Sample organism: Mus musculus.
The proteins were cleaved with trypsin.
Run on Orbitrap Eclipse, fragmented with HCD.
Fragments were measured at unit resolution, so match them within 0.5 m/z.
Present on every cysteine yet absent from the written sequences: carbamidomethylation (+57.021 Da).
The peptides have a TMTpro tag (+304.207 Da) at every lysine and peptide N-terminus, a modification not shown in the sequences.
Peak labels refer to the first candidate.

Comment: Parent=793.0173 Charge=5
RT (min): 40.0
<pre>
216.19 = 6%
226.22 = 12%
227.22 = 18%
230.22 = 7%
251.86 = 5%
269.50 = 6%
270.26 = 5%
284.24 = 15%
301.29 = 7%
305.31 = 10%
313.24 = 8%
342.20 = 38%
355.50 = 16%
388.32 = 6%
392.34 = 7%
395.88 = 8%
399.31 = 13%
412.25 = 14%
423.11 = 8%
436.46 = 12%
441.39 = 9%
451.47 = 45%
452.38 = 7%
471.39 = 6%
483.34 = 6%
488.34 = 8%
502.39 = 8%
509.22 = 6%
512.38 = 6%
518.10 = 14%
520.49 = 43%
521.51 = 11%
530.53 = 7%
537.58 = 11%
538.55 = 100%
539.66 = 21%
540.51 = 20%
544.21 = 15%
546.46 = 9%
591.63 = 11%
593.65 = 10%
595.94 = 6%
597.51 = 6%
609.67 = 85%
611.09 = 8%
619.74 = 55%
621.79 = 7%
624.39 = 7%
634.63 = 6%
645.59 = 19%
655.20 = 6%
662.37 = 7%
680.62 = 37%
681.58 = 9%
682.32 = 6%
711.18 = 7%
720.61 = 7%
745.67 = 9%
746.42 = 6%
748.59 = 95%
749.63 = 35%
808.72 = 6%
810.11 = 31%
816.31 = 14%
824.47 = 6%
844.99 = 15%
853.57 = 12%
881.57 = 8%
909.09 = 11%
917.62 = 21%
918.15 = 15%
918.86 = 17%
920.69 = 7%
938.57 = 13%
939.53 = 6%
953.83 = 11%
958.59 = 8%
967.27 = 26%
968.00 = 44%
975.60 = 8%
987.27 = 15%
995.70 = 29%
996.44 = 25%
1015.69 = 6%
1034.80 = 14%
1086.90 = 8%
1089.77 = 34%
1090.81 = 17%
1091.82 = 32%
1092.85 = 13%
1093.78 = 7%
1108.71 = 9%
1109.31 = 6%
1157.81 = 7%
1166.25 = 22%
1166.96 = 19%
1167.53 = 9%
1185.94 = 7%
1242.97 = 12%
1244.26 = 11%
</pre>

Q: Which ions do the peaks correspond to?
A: {"b1": 392.34, "y1": 451.47, "y1 13C": 452.38, "b2-H2O": 502.39, "y7²⁺": 518.10, "b2": 520.49, "y2": 538.55, "y2 13C": 539.66, "y8²⁺": 546.46, "a3 or y3-H2O": 591.63, "y3": 609.67, "b3": 619.74, "y4": 680.62, "y4 13C": 681.58, "a4": 720.61, "b4": 748.59, "b4 13C": 749.63, "y5": 808.72, "b9²⁺": 810.11, "y13²⁺": 816.31, "b10²⁺": 853.57, "b11²⁺": 917.62, "y6-NH3": 920.69, "b12²⁺": 967.27, "b13²⁺": 995.70, "y7": 1034.80, "b7": 1089.77, "b7 13C": 1090.81, "y8": 1091.82, "y8 13C": 1092.85, "b15²⁺": 1108.71, "b16²⁺": 1166.25}

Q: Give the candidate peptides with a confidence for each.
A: SQVEPEDPKSQVGPEDPQSQVGPEQAASK (confidence 99%)

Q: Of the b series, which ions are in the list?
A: b1, b2, b3, b4, b7, b9, b10, b11, b12, b13, b15 and b16.